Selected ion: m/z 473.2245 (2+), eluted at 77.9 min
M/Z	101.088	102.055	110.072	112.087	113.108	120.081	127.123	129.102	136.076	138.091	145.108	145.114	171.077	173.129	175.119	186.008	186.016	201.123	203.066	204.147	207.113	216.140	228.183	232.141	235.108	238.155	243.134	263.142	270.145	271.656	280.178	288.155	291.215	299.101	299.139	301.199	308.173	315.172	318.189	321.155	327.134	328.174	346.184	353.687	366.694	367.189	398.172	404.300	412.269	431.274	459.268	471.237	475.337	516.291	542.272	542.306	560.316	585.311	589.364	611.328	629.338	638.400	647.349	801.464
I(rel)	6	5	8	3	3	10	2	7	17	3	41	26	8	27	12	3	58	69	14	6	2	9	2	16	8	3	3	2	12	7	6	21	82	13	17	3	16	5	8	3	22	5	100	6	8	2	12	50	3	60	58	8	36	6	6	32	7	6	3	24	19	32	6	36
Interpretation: (itraq4)-SNITSLS(ph) (very high, 99%)
Modified residues: an iTRAQ 4-plex tag on the N-terminus and phosphorylation on S7
Formula: C33[13C]3H65N9[15N]O17P
Precursor error: +0.7 ppm
Matched intensity: 47%
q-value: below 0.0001
Neutral mass: 944.434 Da
Fragment ions:
  145.108 tag ion
  186.016 y(1)
  201.123 y(2)-H3PO4
  204.147 a(1)
  232.141 b(1)
  288.155 y(3)-H3PO4
  299.101 y(2)
  318.189 a(2)
  328.174 b(2)-H2O
  346.184 b(2)
  431.274 a(3)
  459.268 b(3)
  542.306 b(4)-H2O
  560.316 b(4)
  629.338 b(5)-H2O
  647.349 b(5)

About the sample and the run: The sample comes from Mus musculus. Sample conditions: material: primary astrocytes; extract: singly phosphorylated peptides; fraction: 2. Peptides were produced with trypsin as the protease. Which instrument? Q Exactive.